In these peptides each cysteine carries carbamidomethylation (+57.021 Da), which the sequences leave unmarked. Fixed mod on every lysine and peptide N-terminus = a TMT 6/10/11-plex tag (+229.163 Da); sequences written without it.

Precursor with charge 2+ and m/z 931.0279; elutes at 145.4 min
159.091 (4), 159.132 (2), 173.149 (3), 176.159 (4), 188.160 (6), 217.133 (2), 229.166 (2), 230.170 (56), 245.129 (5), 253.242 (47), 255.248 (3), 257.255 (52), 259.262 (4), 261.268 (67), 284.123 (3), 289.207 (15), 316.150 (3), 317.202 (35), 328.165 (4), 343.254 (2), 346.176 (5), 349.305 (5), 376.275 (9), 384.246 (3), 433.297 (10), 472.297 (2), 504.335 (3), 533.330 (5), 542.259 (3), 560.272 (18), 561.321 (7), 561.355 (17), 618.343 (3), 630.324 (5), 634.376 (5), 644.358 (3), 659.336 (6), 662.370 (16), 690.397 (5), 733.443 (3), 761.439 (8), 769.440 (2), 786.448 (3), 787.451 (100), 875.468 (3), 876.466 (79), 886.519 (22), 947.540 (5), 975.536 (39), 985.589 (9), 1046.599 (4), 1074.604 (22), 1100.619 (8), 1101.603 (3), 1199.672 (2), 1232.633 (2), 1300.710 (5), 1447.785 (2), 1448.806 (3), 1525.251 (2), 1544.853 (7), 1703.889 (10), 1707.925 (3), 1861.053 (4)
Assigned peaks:
| m/z | ion |
|---|---|
| 376.275 | y1 +K |
| 433.297 | y2 +G |
| 504.335 | y3 +A |
| 561.355 | y4 +G |
| 690.397 | y5 +E |
| 787.451 | y6 +P |
| 886.519 | y7 +V |
| 985.589 | y8 +V |
| 1100.619 | y9 +D |
| 1544.853 | y13 |
| 317.202 | b1 +S |
| 561.321 | b3 +PF |
| 662.370 | b4 +T |
| 761.439 | b5 +V |
| 876.466 | b6 +D |
| 975.536 | b7 +V |
| 1074.604 | b8 +V |
| 1300.710 | b10 +PE |
| 769.440 | y6-H2O |
| 644.358 | b4-H2O |
| 289.207 | a1 |
| 533.330 | a3 |
| 634.376 | a4 |
| 733.443 | a5 |
| 947.540 | a7 |
| 1861.053 | precursor |
| 217.133 | PF-CO internal |
| 245.129 | PF internal |
| 284.123 | PEG internal |
| 316.150 | TVD internal |
| 328.165 | PFT-H2O internal |
| 346.176 | PFT internal |
| 560.272 | PFTVD internal |
| 659.336 | PFTVDV internal |
| 230.170 | intact tag |
Call: SPFTVDVVPEGAGK
Confidence: confident
PTMs: only the fixed ones
Calculated monoisotopic mass: 1860.0399 Da
Mass error: +0.7 ppm
Source protein: Calponin-homology (CH) domain-containing protein (MGAL_10B092334B, A0A8B6CEG0)
Location: 1278-1291
Protein's organism: Mytilus galloprovincialis
Precursor neutral mass: 1860.041 Da
Stretches of unproven order: P2-F3

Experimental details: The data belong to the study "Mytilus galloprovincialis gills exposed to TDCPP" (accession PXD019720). Biological source: Mytilus galloprovincialis. Sample details: run type: fraction series; material: gills; mixed conditions: control, solvent control (acetone) and TDCPP 10 µg/L at 7 and 28 days; extract: high pH reversed-phase peptide fraction; fraction: fraction 5. Enzyme used for proteolysis: trypsin. The measurements were made on LTQ Orbitrap Elite.